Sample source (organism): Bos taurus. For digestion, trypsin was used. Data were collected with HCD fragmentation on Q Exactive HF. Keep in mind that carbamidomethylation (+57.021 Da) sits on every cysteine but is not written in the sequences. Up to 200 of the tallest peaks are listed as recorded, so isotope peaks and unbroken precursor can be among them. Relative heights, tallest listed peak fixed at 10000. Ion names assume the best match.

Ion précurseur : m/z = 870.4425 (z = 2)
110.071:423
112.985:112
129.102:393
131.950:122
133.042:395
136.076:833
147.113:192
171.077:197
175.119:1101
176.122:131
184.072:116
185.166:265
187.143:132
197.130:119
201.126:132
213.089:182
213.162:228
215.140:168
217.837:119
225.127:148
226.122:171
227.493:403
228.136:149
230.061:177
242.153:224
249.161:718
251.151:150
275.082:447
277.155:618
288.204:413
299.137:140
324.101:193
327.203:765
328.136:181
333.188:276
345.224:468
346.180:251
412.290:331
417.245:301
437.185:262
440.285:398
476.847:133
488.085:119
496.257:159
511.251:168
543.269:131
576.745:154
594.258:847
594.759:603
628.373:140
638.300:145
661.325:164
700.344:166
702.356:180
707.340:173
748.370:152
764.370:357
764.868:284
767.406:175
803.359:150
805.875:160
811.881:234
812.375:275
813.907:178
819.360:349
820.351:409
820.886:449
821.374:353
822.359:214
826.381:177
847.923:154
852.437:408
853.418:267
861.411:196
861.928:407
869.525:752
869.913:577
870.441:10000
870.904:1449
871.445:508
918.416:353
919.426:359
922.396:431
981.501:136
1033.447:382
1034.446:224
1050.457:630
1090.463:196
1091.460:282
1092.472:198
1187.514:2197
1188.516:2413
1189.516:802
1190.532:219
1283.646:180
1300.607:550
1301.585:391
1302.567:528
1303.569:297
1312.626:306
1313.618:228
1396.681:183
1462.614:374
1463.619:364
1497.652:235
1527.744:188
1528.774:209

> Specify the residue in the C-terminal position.
Arginine [R].

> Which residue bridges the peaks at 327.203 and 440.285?
The match is leucine or isoleucine (L/I): gap 113.082, residue mass 113.084.

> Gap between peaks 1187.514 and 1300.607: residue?
Delta = 113.093; match: leucine or isoleucine (L/I) (residue mass 113.084).

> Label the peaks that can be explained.
175.119 y1, 288.204 y2, 417.245 y3, 661.325 y5, 922.396 y7, 1050.457 y8, 1187.514 y9, 594.258 y9 2+, 1300.607 y10, 707.340 y11 2+, 1527.744 y12, 764.370 y12 2+, 813.907 y13 2+, 213.162 b2, 327.203 b3, 440.285 b4, 1033.447 y8-NH3, 1396.681 y11-NH3, 185.166 a2, 412.290 a4, 861.928 precursor-NH3 2+, 870.441 precursor 2+, 110.071 imm. H, 133.042 imm. C(cam), 176.122 y1 iso1, 594.759 y9 2+ iso1, 764.868 y12 2+ iso1, 1034.446 y8-NH3 iso1, 1188.516 y9 iso1, 1189.516 y9 iso2

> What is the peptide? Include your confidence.
#1 IVNLLHQCTEDEIR, 99%

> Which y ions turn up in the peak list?
y1, y2, y3, y5, y7, y8, y9, y10, y11, y12 and y13.

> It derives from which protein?
Secernin-3 (SCRN3, Q17QS0), residues 401 to 414.

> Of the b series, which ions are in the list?
b2, b3 and b4.

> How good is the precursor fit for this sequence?
By calculation the m/z is 870.4409, which means an error of +1.9 ppm.